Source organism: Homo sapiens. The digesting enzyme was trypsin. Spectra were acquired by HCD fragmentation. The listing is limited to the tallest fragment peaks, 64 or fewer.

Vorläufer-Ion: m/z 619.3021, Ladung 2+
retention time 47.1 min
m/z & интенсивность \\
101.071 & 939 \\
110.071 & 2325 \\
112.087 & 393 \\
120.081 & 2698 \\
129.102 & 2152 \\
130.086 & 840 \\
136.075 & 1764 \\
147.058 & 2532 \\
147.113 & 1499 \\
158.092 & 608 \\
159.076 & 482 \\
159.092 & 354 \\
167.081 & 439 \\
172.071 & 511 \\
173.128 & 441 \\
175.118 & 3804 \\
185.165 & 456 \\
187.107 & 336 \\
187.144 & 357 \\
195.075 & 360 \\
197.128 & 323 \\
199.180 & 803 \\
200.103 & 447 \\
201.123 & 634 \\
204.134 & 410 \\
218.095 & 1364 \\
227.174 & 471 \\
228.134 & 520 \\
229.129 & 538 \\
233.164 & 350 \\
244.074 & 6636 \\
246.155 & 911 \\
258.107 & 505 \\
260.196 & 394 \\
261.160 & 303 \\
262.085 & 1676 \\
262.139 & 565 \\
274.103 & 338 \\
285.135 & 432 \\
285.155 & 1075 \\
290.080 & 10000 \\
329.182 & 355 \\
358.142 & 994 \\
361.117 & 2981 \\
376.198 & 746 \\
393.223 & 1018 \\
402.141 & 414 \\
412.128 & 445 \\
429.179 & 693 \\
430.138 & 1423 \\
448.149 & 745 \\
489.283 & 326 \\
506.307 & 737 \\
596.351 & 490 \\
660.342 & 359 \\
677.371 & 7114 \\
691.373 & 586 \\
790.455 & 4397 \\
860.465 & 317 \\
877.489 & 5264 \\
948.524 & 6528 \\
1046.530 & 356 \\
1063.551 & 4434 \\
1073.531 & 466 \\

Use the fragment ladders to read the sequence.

In neutral form, the 2+ precursor at m/z 619.3021 has a mass of 1236.590 Da.

y-ion ladder, read starting at the C-terminus, from H2O plus a proton (19.018):
y1 175.118: +156.100 = R
y2 246.155: +71.037 = A
y3 393.223: +147.068 = F
y4 506.307: +113.084 = L/I
y6 677.371: +171.064 = possibly G + N (order not shown)
y7 790.455: +113.084 = L/I
y8 877.489: +87.034 = S
y9 948.524: +71.035 = A
y10 1063.551: +115.027 = D
The whole peptide (MH+) lies 174.05 above the last y ion, matching a gap consistent with S + S

b ladder from the N-terminus, baseline proton = 1.007:
b2 290.080: +289.073 = possibly C(+57.02) + E (order not shown)
b3 361.117: +71.037 = A
b4 448.149: +87.032 = S

These steps get as far as <174.05>DASL<171.064>LFAR, leaving the gaps open. L = Leu or Ile.

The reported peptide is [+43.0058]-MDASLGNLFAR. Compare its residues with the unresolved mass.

[+43.0058]-M weighs 174.046, for the gap of 174.05.
GN weighs 171.064, for the gap of 171.064.
Its calculated mass is 1236.592 Da, and the precursor gives 1236.590.

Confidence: 99%
Interpreted peaks:
175.118 y(1)
246.155 y(2)
393.223 y(3)
506.307 y(4)
677.371 y(6)
790.455 y(7)
877.489 y(8)
948.524 y(9)
1063.551 y(10)
290.080 b(2)
361.117 b(3)
448.149 b(4)
158.092 y(1)-NH3
229.129 y(2)-NH3
376.198 y(3)-NH3
489.283 y(4)-NH3
660.342 y(6)-NH3
860.465 y(8)-NH3
1046.530 y(10)-NH3
430.138 b(4)-H2O
147.058 a(1)
262.085 a(2)
159.076 internal AS
172.071 internal GN
173.128 internal SL-CO
201.123 internal SL
228.134 internal NL
233.164 internal LF-CO
261.160 internal LF
274.103 internal DAS
285.155 internal LGN
329.182 internal ASLG
112.087 Imm-R-NH3
120.081 Imm-F